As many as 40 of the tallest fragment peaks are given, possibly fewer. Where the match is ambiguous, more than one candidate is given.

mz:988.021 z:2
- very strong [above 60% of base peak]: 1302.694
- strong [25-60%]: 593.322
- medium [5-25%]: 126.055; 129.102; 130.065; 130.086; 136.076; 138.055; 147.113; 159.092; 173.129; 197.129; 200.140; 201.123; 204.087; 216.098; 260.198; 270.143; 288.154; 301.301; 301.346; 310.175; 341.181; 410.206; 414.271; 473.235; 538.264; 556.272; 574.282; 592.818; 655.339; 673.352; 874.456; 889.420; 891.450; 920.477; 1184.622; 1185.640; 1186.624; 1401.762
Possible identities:
1) SLSASQVPTALTFEEPVAK	probable
Modified residues: none | Calculated mass: 1974.0310 Da | Explained intensity: 56% | Observed mass: 1974.027 Da | Order taken from the database: S1-L2, A4-Q6, P8-L11, T12-E15, P16-A18
Peak assignments: y12 1302.694 | y4 414.271 | b4-H2O 341.181 | b7-H2O 655.339 | y1 147.113 | b6-H2O 556.272 | int SQ 216.098 | y8 920.477 | b7 673.352 | y13 1401.762 | y1-H2O 129.102 | b2 201.123 | b6 574.282 | b3-H2O 270.143 | int VP 197.129 | y1-NH3 130.086 | b3 288.154 | y2-H2O 200.140 | a2 173.129

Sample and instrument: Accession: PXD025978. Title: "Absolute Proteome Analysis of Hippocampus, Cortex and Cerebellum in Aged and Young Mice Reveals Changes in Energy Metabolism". Species of origin: Mus musculus. Label-free total protein approach proteomics comparing young (1 month) and aged (22 month) mouse brains. Hippocampus, frontal cortex and cerebellum from five animals per age group were analysed to assess age-related changes in energy metabolism and neurotransmission proteins. Recorded for this sample: strain: C57BL/10J; extract: SDS lysate, MED FASP LysC and trypsin digest. The sample was digested using trypsin. Measured on Q Exactive HF (HCD).